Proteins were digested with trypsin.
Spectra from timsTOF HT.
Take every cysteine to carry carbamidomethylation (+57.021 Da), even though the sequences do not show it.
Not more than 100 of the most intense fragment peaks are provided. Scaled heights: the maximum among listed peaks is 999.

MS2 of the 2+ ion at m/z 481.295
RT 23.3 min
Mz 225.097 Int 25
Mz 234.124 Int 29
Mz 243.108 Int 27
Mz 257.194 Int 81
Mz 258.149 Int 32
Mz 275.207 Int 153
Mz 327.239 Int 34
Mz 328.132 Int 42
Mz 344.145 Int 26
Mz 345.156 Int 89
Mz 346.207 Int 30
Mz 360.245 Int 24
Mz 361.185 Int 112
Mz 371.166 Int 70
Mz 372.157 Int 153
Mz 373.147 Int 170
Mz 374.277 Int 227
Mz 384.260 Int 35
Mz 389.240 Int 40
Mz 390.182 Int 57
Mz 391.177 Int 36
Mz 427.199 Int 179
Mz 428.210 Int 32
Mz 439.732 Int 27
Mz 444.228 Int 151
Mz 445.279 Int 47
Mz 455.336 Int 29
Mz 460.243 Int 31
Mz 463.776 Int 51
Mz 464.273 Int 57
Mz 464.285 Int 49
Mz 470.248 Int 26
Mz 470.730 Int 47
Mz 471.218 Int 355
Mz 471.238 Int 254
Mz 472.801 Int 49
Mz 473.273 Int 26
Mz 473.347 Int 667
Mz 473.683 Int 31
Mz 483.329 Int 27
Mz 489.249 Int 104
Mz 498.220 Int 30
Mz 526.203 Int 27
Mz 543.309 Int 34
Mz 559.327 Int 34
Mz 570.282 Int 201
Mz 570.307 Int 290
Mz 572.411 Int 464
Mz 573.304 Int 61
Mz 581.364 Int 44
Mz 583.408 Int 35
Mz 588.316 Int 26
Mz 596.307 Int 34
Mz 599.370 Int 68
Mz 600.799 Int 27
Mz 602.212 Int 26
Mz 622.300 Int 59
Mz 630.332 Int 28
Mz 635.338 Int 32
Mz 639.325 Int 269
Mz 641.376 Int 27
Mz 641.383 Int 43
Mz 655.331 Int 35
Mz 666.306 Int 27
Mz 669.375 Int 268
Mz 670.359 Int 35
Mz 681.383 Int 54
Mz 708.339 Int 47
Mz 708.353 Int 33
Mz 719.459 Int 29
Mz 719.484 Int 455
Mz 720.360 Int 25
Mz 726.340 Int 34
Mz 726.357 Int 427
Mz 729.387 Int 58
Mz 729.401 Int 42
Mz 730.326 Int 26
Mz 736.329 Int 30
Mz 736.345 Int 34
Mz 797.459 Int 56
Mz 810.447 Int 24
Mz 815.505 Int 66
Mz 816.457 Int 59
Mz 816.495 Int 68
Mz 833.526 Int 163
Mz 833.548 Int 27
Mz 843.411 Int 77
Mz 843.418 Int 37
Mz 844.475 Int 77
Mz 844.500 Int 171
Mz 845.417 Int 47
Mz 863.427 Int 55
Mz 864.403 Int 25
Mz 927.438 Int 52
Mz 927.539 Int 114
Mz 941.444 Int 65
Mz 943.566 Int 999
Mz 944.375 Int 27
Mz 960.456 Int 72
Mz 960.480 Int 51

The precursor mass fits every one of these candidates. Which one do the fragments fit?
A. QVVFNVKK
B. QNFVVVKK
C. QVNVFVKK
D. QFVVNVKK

It is B, QNFVVVKK. b and y ions with a match: 4 for A, 11 for B, 4 for C and 4 for D.

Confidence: very strong
Peak annotations: y(2) = 275.21; y(3) = 374.28; y(4) = 473.35; y(5) = 572.41; y(6) = 719.48; y(6)^2 = 360.25; y(7) = 833.53; b(2) = 243.11; b(3) = 390.18; b(4) = 489.25; b(5) = 588.32; y(4)-18 = 455.34; y(7)-17 = 816.50; b(2)-18 = 225.10; b(3)-17 = 373.15; b(4)-18 = 471.24; b(5)-18 = 570.31; b(6)-18 = 669.38; b(6)-17 = 670.36; b(7)-18 = 797.46; internal VVK = 327.24; internal NFV = 361.19; internal FVVV = 445.28